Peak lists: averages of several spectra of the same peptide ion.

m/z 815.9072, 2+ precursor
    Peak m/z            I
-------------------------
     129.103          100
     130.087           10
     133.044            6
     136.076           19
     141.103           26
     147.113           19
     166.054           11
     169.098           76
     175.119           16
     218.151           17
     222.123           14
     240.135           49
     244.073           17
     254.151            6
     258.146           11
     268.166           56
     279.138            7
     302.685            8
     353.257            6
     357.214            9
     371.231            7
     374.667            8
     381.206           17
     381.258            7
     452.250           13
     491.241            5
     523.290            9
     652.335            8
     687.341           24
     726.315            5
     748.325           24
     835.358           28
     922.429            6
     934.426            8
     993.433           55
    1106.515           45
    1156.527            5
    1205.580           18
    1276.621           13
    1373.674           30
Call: EKPAVLGHDE(+31.99)AAYAK (almost certain)
Modifications: dioxidation on E10
Molecular formula: C71H111N19O25
Share of listed intensity explained: 72%
Bonds covered: 9 of 14
Order not fixed by the main ion series: E1-K2, G7-E10, A12-Y13
Fragment annotation: 129.103 = y1-18 | 169.098 = internal PA | 268.166 = internal PAV | 993.433 = y9 | 240.135 = b2-18 | 1106.515 = y10 | 1373.674 = y13 | 141.103 = internal PA-28 | 687.341 = y13^2+ | 136.076 = imm Y | 147.113 = y1 | 1205.580 = y11 | 218.151 = y2 | 1276.621 = y12 | 452.250 = y4 | 258.146 = b2 | 130.087 = y1-17 | 523.290 = y5

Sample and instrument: Origin (species): Escherichia coli. Fragmentation technique: HCD.